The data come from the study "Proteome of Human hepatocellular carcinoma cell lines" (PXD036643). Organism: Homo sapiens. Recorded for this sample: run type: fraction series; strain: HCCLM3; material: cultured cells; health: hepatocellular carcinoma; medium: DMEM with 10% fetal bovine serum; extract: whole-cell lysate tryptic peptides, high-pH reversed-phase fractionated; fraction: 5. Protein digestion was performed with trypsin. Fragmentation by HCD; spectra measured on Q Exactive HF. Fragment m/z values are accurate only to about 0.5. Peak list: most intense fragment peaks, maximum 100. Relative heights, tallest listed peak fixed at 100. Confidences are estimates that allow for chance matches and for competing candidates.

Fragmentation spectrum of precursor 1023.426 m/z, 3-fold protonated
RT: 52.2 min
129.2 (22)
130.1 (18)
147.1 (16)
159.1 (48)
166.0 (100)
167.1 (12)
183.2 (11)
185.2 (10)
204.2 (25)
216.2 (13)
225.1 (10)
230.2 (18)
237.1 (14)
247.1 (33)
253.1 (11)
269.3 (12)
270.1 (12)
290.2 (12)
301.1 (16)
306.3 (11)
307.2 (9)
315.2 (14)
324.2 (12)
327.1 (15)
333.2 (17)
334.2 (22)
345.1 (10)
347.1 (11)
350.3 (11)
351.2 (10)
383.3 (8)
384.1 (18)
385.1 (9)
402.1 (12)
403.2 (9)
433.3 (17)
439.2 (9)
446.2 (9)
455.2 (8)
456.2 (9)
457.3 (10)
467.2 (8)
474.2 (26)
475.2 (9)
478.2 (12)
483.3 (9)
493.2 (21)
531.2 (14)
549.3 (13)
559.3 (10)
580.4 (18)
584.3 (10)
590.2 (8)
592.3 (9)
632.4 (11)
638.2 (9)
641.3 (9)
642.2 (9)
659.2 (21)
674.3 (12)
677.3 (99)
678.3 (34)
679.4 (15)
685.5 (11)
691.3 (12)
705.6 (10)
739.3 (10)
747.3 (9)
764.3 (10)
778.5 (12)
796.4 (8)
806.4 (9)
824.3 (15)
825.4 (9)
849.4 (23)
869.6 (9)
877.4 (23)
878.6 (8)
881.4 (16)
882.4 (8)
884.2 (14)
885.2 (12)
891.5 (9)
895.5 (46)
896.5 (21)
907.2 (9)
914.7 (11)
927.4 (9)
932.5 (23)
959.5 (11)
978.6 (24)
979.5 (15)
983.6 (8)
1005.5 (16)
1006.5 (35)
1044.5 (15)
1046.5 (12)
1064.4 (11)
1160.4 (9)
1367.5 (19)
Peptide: VM(ox)WNTAVHSEFMHDHADYGFPSC(cam)EGK (prob. 80%); alternatively VMWNTAVHSEFM(ox)HDHADYGFPSC(cam)EGK (prob. 15%)
Taxon: Homo sapiens | Neutral mass: 3067.256 Da
Marked peaks for the leading candidate:
y1 +K	147.1
y2 +G	204.2
y3 +E	333.2
y4 +C(cam)	493.2
y6 +PS	677.3
y7 +F	824.3
y8 +G	881.4
y9 +Y	1044.5
y12 +HAD	1367.5
b2 +VM(ox)	247.1
b3 +W	433.3
b8 2+	478.2
y1-H2O	129.2
y3-H2O	315.2
y7-H2O	806.4
a8	927.4
y10 2+ or y5	580.4
immonium W	159.1
y6 isotope	678.3
y7 isotope	825.4
y8 isotope	882.4